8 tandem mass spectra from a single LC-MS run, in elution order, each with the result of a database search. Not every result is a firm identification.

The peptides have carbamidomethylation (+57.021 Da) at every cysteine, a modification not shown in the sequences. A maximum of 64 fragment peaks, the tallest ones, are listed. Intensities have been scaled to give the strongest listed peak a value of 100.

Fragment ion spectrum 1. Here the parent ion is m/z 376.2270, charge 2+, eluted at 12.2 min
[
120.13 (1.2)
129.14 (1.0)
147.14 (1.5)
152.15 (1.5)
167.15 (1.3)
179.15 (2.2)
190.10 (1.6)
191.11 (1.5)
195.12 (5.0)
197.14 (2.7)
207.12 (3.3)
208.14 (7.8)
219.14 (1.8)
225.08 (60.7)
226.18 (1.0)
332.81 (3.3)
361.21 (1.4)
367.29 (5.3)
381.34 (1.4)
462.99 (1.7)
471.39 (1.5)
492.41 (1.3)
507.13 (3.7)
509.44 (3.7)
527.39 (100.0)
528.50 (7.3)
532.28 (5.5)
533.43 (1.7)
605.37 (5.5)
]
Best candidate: SHPGLLK, 85%
Formula: C34H58N10O9
Share of listed intensity explained: 85%
Order not shown by the fragments: P3-L6
Labelled peaks:
[
120.13 (1.2) "n/a"
129.14 (1.0) "n/a"
147.14 (1.5) "y_1"
152.15 (1.5) "n/a"
167.15 (1.3) "n/a"
179.15 (2.2) "n/a"
190.10 (1.6) "n/a"
191.11 (1.5) "n/a"
195.12 (5.0) "n/a"
197.14 (2.7) "a_2"
207.12 (3.3) "b_2-H2O"
208.14 (7.8) "b_2-NH3"
219.14 (1.8) "n/a"
225.08 (60.7) "b_2"
226.18 (1.0) "n/a"
332.81 (3.3) "y_6++"
361.21 (1.4) "n/a"
367.29 (5.3) "parent-H2O++"
381.34 (1.4) "n/a"
462.99 (1.7) "n/a"
471.39 (1.5) "n/a"
492.41 (1.3) "n/a"
507.13 (3.7) "n/a"
509.44 (3.7) "y_5-H2O"
527.39 (100.0) "y_5"
528.50 (7.3) "y_5 13C"
532.28 (5.5) "n/a"
533.43 (1.7) "n/a"
605.37 (5.5) "b_6"
]

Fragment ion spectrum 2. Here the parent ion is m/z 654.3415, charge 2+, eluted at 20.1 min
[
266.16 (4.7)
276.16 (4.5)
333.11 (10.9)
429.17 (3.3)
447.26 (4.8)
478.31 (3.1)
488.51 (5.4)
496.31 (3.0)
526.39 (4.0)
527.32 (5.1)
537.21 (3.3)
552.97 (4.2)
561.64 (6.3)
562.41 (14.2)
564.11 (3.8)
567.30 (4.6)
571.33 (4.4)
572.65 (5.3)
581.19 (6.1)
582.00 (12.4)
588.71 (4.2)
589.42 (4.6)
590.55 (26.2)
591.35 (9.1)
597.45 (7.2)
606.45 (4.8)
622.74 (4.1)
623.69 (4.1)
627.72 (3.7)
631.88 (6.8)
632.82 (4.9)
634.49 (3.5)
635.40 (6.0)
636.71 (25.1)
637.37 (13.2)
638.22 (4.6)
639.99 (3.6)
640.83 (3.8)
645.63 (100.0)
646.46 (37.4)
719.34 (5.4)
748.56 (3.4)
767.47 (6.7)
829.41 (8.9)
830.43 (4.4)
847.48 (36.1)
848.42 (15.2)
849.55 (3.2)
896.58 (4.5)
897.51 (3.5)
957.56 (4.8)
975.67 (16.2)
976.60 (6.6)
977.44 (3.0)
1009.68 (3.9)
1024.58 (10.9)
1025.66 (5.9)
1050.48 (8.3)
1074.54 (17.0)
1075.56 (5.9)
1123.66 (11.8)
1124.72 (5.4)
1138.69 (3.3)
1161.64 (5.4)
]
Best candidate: NAFKGTELYHK, 98%
Formula: C60H90N16O17
Share of listed intensity explained: 40%
Order not shown by the fragments: N1-F3, G5-E7
Labelled peaks:
[
266.16 (4.7) "y_2-H2O"
276.16 (4.5) "n/a"
333.11 (10.9) "b_3"
429.17 (3.3) "n/a"
447.26 (4.8) "y_3"
478.31 (3.1) "n/a"
488.51 (5.4) "n/a"
496.31 (3.0) "n/a"
526.39 (4.0) "n/a"
527.32 (5.1) "n/a"
537.21 (3.3) "n/a"
552.97 (4.2) "n/a"
561.64 (6.3) "n/a"
562.41 (14.2) "n/a"
564.11 (3.8) "n/a"
567.30 (4.6) "n/a"
571.33 (4.4) "n/a"
572.65 (5.3) "n/a"
581.19 (6.1) "n/a"
582.00 (12.4) "n/a"
588.71 (4.2) "n/a"
589.42 (4.6) "n/a"
590.55 (26.2) "n/a"
591.35 (9.1) "n/a"
597.45 (7.2) "n/a"
606.45 (4.8) "n/a"
622.74 (4.1) "n/a"
623.69 (4.1) "n/a"
627.72 (3.7) "n/a"
631.88 (6.8) "n/a"
632.82 (4.9) "n/a"
634.49 (3.5) "n/a"
635.40 (6.0) "n/a"
636.71 (25.1) "n/a"
637.37 (13.2) "n/a"
638.22 (4.6) "n/a"
639.99 (3.6) "n/a"
640.83 (3.8) "n/a"
645.63 (100.0) "parent-H2O++"
646.46 (37.4) "n/a"
719.34 (5.4) "n/a"
748.56 (3.4) "b_7"
767.47 (6.7) "n/a"
829.41 (8.9) "y_7-H2O"
830.43 (4.4) "n/a"
847.48 (36.1) "y_7"
848.42 (15.2) "y_7 13C"
849.55 (3.2) "n/a"
896.58 (4.5) "n/a"
897.51 (3.5) "n/a"
957.56 (4.8) "y_8-H2O"
975.67 (16.2) "y_8"
976.60 (6.6) "y_8 13C"
977.44 (3.0) "n/a"
1009.68 (3.9) "n/a"
1024.58 (10.9) "b_9"
1025.66 (5.9) "b_9 13C"
1050.48 (8.3) "n/a"
1074.54 (17.0) "n/a"
1075.56 (5.9) "n/a"
1123.66 (11.8) "n/a"
1124.72 (5.4) "n/a"
1138.69 (3.3) "n/a"
1161.64 (5.4) "b_10"
]

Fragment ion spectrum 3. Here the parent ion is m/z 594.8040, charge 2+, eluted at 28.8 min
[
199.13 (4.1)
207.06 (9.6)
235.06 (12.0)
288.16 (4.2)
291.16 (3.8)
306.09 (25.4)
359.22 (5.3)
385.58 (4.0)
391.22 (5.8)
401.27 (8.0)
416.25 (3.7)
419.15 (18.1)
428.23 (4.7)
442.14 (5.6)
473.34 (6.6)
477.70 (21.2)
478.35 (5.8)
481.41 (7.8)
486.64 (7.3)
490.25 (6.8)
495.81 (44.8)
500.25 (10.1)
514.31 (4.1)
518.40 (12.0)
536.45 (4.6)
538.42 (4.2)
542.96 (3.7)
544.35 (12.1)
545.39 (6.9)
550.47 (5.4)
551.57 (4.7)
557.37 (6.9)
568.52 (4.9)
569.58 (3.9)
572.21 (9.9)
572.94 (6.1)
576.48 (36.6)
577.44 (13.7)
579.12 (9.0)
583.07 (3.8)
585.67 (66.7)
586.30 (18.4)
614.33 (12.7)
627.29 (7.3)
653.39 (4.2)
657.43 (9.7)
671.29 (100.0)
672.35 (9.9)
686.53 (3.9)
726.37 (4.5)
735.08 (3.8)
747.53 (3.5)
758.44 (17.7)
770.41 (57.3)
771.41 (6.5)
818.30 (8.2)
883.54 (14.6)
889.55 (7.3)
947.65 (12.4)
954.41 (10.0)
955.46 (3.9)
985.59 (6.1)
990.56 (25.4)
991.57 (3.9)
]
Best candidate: none found

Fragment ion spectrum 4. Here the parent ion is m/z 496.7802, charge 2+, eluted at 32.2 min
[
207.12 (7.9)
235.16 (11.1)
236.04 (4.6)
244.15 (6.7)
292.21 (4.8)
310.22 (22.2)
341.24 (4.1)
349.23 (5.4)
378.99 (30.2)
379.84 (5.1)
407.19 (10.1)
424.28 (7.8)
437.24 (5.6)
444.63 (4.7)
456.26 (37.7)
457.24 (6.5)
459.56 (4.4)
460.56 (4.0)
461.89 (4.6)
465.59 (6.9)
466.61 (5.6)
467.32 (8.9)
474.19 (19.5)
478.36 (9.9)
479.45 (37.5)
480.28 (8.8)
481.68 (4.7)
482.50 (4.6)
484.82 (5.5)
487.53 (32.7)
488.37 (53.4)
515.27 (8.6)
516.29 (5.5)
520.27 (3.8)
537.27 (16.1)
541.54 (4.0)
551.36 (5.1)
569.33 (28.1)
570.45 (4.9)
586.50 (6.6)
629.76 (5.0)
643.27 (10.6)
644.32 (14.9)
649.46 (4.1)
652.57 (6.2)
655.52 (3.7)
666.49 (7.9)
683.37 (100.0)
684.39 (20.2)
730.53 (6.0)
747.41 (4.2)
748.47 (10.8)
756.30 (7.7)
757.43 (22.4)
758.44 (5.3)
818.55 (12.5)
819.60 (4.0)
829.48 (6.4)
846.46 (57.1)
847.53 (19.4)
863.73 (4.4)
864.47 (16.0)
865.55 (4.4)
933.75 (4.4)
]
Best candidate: AGDVIARYK, 75%
Labelled peaks:
[
207.12 (7.9) "n/a"
235.16 (11.1) "n/a"
236.04 (4.6) "n/a"
244.15 (6.7) "b_3"
292.21 (4.8) "y_2-H2O"
310.22 (22.2) "y_2"
341.24 (4.1) "n/a"
349.23 (5.4) "n/a"
378.99 (30.2) "n/a"
379.84 (5.1) "n/a"
407.19 (10.1) "n/a"
424.28 (7.8) "n/a"
437.24 (5.6) "n/a"
444.63 (4.7) "n/a"
456.26 (37.7) "b_5"
457.24 (6.5) "b_5 13C"
459.56 (4.4) "n/a"
460.56 (4.0) "n/a"
461.89 (4.6) "n/a"
465.59 (6.9) "n/a"
466.61 (5.6) "n/a"
467.32 (8.9) "n/a"
474.19 (19.5) "n/a"
478.36 (9.9) "n/a"
479.45 (37.5) "n/a"
480.28 (8.8) "n/a"
481.68 (4.7) "n/a"
482.50 (4.6) "n/a"
484.82 (5.5) "n/a"
487.53 (32.7) "parent-H2O++"
488.37 (53.4) "n/a"
515.27 (8.6) "n/a"
516.29 (5.5) "n/a"
520.27 (3.8) "y_4-NH3"
537.27 (16.1) "y_4"
541.54 (4.0) "n/a"
551.36 (5.1) "n/a"
569.33 (28.1) "n/a"
570.45 (4.9) "n/a"
586.50 (6.6) "n/a"
629.76 (5.0) "n/a"
643.27 (10.6) "n/a"
644.32 (14.9) "n/a"
649.46 (4.1) "n/a"
652.57 (6.2) "n/a"
655.52 (3.7) "n/a"
666.49 (7.9) "n/a"
683.37 (100.0) "b_7"
684.39 (20.2) "b_7 13C"
730.53 (6.0) "n/a"
747.41 (4.2) "n/a"
748.47 (10.8) "n/a"
756.30 (7.7) "n/a"
757.43 (22.4) "n/a"
758.44 (5.3) "n/a"
818.55 (12.5) "n/a"
819.60 (4.0) "n/a"
829.48 (6.4) "b_8-NH3"
846.46 (57.1) "b_8"
847.53 (19.4) "b_8 13C"
863.73 (4.4) "n/a"
864.47 (16.0) "y_7"
865.55 (4.4) "y_7 13C"
933.75 (4.4) "n/a"
]

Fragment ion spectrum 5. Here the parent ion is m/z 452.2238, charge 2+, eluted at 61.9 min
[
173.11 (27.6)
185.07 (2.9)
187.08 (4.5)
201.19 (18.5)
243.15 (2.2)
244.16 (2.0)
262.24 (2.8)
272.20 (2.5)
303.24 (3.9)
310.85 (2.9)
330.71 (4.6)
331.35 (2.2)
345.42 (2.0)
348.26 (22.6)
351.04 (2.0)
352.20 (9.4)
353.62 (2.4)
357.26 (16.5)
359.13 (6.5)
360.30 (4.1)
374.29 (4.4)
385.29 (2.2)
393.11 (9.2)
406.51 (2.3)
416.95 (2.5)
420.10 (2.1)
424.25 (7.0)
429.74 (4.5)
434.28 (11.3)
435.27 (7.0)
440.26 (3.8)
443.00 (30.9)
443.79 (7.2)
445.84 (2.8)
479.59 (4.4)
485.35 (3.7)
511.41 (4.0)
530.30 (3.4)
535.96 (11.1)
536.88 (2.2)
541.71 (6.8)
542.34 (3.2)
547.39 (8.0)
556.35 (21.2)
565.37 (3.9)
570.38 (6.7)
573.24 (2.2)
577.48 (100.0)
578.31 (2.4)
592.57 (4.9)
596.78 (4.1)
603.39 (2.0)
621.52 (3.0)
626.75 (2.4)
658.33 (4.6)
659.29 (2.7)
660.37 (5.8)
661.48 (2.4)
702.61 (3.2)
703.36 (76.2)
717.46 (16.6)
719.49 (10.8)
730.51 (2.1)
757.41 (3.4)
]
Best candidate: SLFYMSR, 45%
Labelled peaks:
[
173.11 (27.6) "a_2"
185.07 (2.9) "n/a"
187.08 (4.5) "n/a"
201.19 (18.5) "b_2"
243.15 (2.2) "n/a"
244.16 (2.0) "n/a"
262.24 (2.8) "y_2"
272.20 (2.5) "n/a"
303.24 (3.9) "n/a"
310.85 (2.9) "n/a"
330.71 (4.6) "n/a"
331.35 (2.2) "n/a"
345.42 (2.0) "n/a"
348.26 (22.6) "b_3"
351.04 (2.0) "n/a"
352.20 (9.4) "y_5++"
353.62 (2.4) "n/a"
357.26 (16.5) "n/a"
359.13 (6.5) "n/a"
360.30 (4.1) "n/a"
374.29 (4.4) "n/a"
385.29 (2.2) "n/a"
393.11 (9.2) "y_3"
406.51 (2.3) "n/a"
416.95 (2.5) "n/a"
420.10 (2.1) "n/a"
424.25 (7.0) "n/a"
429.74 (4.5) "n/a"
434.28 (11.3) "n/a"
435.27 (7.0) "n/a"
440.26 (3.8) "n/a"
443.00 (30.9) "parent-H2O++"
443.79 (7.2) "n/a"
445.84 (2.8) "n/a"
479.59 (4.4) "n/a"
485.35 (3.7) "n/a"
511.41 (4.0) "b_4"
530.30 (3.4) "n/a"
535.96 (11.1) "n/a"
536.88 (2.2) "n/a"
541.71 (6.8) "n/a"
542.34 (3.2) "n/a"
547.39 (8.0) "n/a"
556.35 (21.2) "y_4"
565.37 (3.9) "n/a"
570.38 (6.7) "n/a"
573.24 (2.2) "n/a"
577.48 (100.0) "n/a"
578.31 (2.4) "n/a"
592.57 (4.9) "n/a"
596.78 (4.1) "n/a"
603.39 (2.0) "n/a"
621.52 (3.0) "n/a"
626.75 (2.4) "n/a"
658.33 (4.6) "n/a"
659.29 (2.7) "n/a"
660.37 (5.8) "n/a"
661.48 (2.4) "n/a"
702.61 (3.2) "n/a"
703.36 (76.2) "y_5"
717.46 (16.6) "n/a"
719.49 (10.8) "n/a"
730.51 (2.1) "n/a"
757.41 (3.4) "n/a"
]

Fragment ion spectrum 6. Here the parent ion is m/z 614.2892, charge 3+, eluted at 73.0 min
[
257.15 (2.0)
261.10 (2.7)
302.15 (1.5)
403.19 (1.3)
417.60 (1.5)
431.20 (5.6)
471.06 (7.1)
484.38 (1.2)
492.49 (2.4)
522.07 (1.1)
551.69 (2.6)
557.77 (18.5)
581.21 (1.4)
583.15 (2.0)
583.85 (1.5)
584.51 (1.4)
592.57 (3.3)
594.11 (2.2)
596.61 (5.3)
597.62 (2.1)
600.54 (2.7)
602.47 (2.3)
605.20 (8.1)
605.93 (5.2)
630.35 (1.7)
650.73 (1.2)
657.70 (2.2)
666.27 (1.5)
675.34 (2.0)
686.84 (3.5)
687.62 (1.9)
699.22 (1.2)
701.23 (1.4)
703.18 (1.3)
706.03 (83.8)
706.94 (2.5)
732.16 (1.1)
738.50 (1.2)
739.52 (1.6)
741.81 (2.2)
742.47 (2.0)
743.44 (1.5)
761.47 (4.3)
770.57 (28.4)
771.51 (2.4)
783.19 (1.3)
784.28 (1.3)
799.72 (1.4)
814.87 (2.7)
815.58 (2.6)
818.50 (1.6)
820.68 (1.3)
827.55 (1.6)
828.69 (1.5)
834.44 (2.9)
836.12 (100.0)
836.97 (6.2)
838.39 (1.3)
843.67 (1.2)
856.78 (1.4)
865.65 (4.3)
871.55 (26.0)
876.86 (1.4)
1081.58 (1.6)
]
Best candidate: VAMEPFGEYANVDKDR, 90%
Formula: C80H121N21O27S
Share of listed intensity explained: 70%
Order not shown by the fragments: P5-F6, G7-N11, V12-R16
Labelled peaks:
[
257.15 (2.0) "n/a"
261.10 (2.7) "n/a"
302.15 (1.5) "n/a"
403.19 (1.3) "n/a"
417.60 (1.5) "n/a"
431.20 (5.6) "n/a"
471.06 (7.1) "y_12+++"
484.38 (1.2) "n/a"
492.49 (2.4) "n/a"
522.07 (1.1) "n/a"
551.69 (2.6) "n/a"
557.77 (18.5) "y_14+++"
581.21 (1.4) "n/a"
583.15 (2.0) "n/a"
583.85 (1.5) "n/a"
584.51 (1.4) "n/a"
592.57 (3.3) "n/a"
594.11 (2.2) "n/a"
596.61 (5.3) "n/a"
597.62 (2.1) "n/a"
600.54 (2.7) "n/a"
602.47 (2.3) "n/a"
605.20 (8.1) "b_11++"
605.93 (5.2) "n/a"
630.35 (1.7) "n/a"
650.73 (1.2) "n/a"
657.70 (2.2) "n/a"
666.27 (1.5) "n/a"
675.34 (2.0) "b_6"
686.84 (3.5) "n/a"
687.62 (1.9) "n/a"
699.22 (1.2) "n/a"
701.23 (1.4) "n/a"
703.18 (1.3) "n/a"
706.03 (83.8) "y_12++"
706.94 (2.5) "n/a"
732.16 (1.1) "n/a"
738.50 (1.2) "n/a"
739.52 (1.6) "n/a"
741.81 (2.2) "n/a"
742.47 (2.0) "n/a"
743.44 (1.5) "n/a"
761.47 (4.3) "y_13-H2O++"
770.57 (28.4) "y_13++"
771.51 (2.4) "n/a"
783.19 (1.3) "n/a"
784.28 (1.3) "n/a"
799.72 (1.4) "n/a"
814.87 (2.7) "n/a"
815.58 (2.6) "n/a"
818.50 (1.6) "n/a"
820.68 (1.3) "n/a"
827.55 (1.6) "n/a"
828.69 (1.5) "n/a"
834.44 (2.9) "n/a"
836.12 (100.0) "y_14++"
836.97 (6.2) "n/a"
838.39 (1.3) "n/a"
843.67 (1.2) "n/a"
856.78 (1.4) "n/a"
865.65 (4.3) "n/a"
871.55 (26.0) "y_15++"
876.86 (1.4) "n/a"
1081.58 (1.6) "n/a"
]

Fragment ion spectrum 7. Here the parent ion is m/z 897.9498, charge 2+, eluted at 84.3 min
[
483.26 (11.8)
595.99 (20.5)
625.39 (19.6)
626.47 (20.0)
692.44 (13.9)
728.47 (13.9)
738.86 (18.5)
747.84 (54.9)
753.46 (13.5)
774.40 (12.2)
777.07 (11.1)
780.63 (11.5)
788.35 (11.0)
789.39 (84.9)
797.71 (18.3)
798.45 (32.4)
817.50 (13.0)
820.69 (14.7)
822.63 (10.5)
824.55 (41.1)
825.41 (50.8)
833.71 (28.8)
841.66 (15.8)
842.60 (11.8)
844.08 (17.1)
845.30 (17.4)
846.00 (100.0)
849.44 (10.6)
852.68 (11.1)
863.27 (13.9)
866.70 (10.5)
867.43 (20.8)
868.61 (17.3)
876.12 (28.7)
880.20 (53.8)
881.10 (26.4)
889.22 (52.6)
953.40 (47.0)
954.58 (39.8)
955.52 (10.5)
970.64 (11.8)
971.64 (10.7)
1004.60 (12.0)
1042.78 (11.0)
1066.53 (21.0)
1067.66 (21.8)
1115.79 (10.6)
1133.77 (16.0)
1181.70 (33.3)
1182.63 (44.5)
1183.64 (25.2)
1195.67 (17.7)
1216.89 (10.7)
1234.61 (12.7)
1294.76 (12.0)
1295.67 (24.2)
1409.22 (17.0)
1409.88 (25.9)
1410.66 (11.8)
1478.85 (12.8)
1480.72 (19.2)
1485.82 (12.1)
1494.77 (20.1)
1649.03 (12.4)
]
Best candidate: no reliable match

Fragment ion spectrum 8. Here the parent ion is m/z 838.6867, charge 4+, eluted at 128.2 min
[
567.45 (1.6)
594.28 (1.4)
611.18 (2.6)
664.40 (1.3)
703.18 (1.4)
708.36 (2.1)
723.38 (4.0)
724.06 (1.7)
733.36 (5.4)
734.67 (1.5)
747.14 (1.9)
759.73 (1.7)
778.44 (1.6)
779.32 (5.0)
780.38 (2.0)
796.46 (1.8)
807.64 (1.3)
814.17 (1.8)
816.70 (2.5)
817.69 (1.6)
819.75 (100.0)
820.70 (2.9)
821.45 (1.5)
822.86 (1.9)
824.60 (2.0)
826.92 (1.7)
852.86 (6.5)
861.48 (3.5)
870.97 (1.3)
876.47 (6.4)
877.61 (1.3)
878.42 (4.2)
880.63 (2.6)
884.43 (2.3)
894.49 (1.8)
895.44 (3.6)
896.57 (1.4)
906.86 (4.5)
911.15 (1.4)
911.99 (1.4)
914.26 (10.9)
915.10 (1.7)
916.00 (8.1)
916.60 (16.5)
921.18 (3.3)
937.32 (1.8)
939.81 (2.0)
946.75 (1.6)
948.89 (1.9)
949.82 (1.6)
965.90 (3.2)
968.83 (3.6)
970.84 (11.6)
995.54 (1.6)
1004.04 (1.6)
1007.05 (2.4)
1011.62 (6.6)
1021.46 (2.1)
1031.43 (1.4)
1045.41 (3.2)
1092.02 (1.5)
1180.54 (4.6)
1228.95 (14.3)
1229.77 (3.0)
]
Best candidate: none found

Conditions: The sample is from Staphylococcus aureus subsp. aureus str. Newman. Conditions of this sample: strain: Newman; material: cells; medium: chemically defined medium without methionine; treatment: methionine addition after methionine deprivation; dose: 10 mM methionine; time: 240 min after methionine addition; method: Orbitrap Elite, label-free. The peptides result from digestion with trypsin. Which fragmentation method? CID. The fragment scans are low resolution (about ±0.5 m/z).